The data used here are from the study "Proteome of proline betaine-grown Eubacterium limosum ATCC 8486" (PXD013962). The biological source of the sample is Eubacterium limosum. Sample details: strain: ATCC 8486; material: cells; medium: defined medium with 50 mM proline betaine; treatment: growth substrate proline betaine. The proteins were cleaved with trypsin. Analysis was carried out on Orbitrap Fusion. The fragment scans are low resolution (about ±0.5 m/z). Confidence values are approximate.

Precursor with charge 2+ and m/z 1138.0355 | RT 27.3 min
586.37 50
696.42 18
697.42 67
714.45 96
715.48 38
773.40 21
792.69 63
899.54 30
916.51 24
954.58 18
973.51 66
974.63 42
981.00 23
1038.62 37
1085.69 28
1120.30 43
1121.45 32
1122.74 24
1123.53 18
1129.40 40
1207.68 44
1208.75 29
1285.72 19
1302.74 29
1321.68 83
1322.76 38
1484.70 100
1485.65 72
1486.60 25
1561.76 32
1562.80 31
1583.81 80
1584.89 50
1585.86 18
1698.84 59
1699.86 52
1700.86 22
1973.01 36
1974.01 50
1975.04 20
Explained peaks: 586.37 is y(5), 714.45 is y(6) +Q, 916.51 is y(8) +SD, 973.51 is y(9) +G, 1207.68 is y(11) +AY, 1321.68 is y(12) +N, 1484.70 is y(13) +Y, 1583.81 is y(14) +V, 792.69 is y(14) 2+, 1698.84 is y(15) +D, 981.00 is y(17) 2+ +YV, 954.58 is b(8), 1302.74 is b(11) +NAY, 1561.76 is b(14) +GSD, 1973.01 is b(18), 696.42 is y(6)-H2O, 697.42 is y(6)-NH3, 1085.69 is y(19)-H2O 2+, 773.40 is b(7)-H2O, 1285.72 is b(11)-NH3, 899.54 is y(16) 2+ or y(8)-NH3, 1129.40 is prec-H2O 2+, 715.48 is y(6) isotope, 974.63 is y(9) isotope, 1208.75 is y(11) isotope, 1322.76 is y(12) isotope, 1485.65 is y(13) isotope, 1562.80 is b(14) isotope, 1584.89 is y(14) isotope, 1699.86 is y(15) isotope, 1974.01 is b(18) isotope
Peptide: SINYVDVYNAYGSDQPADKR (0.99)
PTMs: none | Monoisotopic mass: 2274.0553 Da | Explained intensity: 86% | Bond coverage: 11 of 19 | Order taken from the database: S1-N3, Y4-V5, A10-Y11, S13-D14, P16-D18, K19-R20